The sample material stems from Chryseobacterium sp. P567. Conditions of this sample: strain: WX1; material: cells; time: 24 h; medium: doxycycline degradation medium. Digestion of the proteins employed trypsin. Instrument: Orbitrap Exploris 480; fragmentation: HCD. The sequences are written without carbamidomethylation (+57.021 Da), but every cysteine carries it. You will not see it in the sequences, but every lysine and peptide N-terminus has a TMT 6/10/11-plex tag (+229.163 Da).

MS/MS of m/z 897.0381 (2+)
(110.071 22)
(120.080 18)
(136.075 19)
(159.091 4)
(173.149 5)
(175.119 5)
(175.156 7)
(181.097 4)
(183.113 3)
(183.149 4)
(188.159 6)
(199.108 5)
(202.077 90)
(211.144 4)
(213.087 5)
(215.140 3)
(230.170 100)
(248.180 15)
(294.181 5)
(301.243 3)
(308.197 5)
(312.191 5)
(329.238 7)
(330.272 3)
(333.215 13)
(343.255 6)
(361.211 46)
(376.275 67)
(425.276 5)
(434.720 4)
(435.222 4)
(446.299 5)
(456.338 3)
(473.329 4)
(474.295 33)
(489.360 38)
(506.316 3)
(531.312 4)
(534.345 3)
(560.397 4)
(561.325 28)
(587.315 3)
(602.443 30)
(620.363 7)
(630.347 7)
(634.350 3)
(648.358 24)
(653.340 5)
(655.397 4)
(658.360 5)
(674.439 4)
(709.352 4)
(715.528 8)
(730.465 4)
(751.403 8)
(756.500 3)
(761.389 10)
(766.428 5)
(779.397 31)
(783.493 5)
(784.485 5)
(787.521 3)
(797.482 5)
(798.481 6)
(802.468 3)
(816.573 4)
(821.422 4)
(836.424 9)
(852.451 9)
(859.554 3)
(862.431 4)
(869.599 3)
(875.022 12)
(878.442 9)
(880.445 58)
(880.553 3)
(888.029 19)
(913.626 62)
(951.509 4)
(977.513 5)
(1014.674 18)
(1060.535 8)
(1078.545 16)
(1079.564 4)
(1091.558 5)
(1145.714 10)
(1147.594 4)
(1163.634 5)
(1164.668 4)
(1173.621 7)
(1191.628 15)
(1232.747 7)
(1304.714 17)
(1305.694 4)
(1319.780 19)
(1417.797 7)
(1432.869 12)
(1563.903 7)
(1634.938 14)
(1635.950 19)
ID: MLSSMTPTIILK
P(correct): 50%
Alternative assignments: MLSSMTPTILLK 50%
I/L variants: identical fragment masses.
Precursor neutral mass: 1792.062 Da
Peak annotations, taking the likeliest candidate: int. TP-H2O (181.097) | int. TP (199.108) | int. TI (215.140) | intact tag (230.170) | int. PTI-H2O (294.181) | int. PTI (312.191) | a1 (333.215) | b1 (361.211) | y1 (376.275) | int. PTII (425.276) | a2 (446.299) | b2 (474.295) | y2 (489.360) | b3 (561.325) | y3 (602.443) | a4 (620.363) | b4-H2O (630.347) | b4 (648.358) | y4 (715.528) | a5 (751.403) | b5-H2O (761.389) | b5 (779.397) | y5 (816.573) | a6 (852.451) | b6-H2O (862.431) | b6 (880.445) | parent-H2O^2 (888.029) | y6 (913.626) | y7 (1014.674) | b8-H2O (1060.535) | b8 (1078.545) | y8 (1145.714) | a9 (1163.634) | b9-H2O (1173.621) | b9 (1191.628) | y9 (1232.747) | b10 (1304.714) | y10 (1319.780) | b11 (1417.797) | y11 (1432.869)